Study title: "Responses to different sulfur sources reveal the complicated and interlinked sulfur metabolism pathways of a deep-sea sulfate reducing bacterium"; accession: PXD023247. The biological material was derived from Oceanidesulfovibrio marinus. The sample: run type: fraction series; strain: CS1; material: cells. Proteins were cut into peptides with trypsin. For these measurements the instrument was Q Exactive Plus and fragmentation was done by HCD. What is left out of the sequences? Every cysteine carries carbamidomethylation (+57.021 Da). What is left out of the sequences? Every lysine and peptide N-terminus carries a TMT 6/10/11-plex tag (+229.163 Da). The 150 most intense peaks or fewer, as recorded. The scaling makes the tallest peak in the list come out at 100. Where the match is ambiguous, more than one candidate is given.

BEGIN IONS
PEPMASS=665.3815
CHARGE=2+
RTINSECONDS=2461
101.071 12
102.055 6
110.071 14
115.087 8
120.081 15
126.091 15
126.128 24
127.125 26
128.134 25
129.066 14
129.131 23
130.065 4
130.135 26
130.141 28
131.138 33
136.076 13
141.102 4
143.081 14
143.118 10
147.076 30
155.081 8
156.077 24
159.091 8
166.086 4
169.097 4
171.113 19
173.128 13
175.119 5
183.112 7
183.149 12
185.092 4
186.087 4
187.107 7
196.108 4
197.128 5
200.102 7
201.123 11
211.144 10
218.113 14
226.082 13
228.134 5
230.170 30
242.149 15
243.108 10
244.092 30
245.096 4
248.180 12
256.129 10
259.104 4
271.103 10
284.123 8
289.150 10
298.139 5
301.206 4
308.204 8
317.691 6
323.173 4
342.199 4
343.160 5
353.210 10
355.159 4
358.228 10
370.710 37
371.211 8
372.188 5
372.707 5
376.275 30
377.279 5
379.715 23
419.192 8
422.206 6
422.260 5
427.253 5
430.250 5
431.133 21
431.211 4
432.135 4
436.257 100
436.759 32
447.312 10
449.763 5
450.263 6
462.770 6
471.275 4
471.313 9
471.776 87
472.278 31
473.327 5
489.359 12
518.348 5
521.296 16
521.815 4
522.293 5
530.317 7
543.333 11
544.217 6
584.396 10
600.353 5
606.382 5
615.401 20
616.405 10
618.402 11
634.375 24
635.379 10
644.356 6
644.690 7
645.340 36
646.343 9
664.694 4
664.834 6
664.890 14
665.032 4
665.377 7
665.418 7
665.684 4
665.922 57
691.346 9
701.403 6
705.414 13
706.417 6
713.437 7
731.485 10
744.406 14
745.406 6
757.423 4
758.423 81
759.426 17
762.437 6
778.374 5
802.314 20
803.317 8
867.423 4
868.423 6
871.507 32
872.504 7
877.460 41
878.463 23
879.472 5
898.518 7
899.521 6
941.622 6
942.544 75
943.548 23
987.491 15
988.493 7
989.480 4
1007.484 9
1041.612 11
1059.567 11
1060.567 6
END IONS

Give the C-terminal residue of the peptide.
Alanine, A.

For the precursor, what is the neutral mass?
1328.748 Da, the result of (m/z minus 1.00728) times 2.

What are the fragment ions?
* 147.08 = y2
* 218.11 = y3
* 289.15 = y4
* 430.25 = b2
* 543.33 = b3
* 600.35 = b4
* 701.40 = b5
* 758.42 = b6
* 871.51 = b7
* 942.54 = b8
* 1041.61 = b9
* 129.07 = y2-H2O
* 200.10 = y3-H2O
* 665.38 = p++
* 102.06 = imm. E
* 230.17 = cleaved tag
* 126.13 = reporter
* 127.13 = reporter
* 128.13 = reporter
* 129.13 = reporter
* 130.14 = reporter
* 130.14 = reporter
* 131.14 = reporter
* 759.43 = b6 13C
* 872.50 = b7 13C
* 943.55 = b8 13C

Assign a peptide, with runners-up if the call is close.
EALGTGLAVAAGA
Reliability: almost certain, 99%

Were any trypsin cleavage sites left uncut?
Missed sites: 0.

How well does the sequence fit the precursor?
A theoretical m/z of 665.3824 puts the error at -1.4 ppm.